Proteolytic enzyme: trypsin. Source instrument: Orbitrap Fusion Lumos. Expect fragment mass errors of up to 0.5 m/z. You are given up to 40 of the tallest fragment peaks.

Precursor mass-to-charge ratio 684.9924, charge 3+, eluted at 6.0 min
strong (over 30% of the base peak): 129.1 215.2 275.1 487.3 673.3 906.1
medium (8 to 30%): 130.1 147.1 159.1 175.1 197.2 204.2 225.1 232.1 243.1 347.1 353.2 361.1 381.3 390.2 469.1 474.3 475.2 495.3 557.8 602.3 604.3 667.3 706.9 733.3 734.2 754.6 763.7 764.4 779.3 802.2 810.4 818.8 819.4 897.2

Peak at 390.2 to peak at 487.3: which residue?
Spacing 97.1 -> proline (P), residue mass 97.1.

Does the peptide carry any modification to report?
No, none.

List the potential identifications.
1. EIGVQNHDKETEWPDGAK (99%)

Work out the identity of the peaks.
ion	m/z
y1-H2O	129.1
y1	147.1
immonium W	159.1
a2	215.2
b2-H2O	225.1
b2	243.1
y3	275.1
y4	390.2
y5	487.3
y16³⁺	604.3
y6	673.3
y12²⁺	706.9
y13²⁺	763.7
y16²⁺	906.1

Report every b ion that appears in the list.
b2.

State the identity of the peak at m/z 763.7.
The peak at m/z 763.7 is the ion y13²⁺, which here means the last 13 residues (NHDKETEWPDGAK), charge 2+.

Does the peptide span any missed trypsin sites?
Number missed: 1, directly after K9.

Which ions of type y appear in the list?
y1, y3, y4, y5, y6, y12, y13 and y16.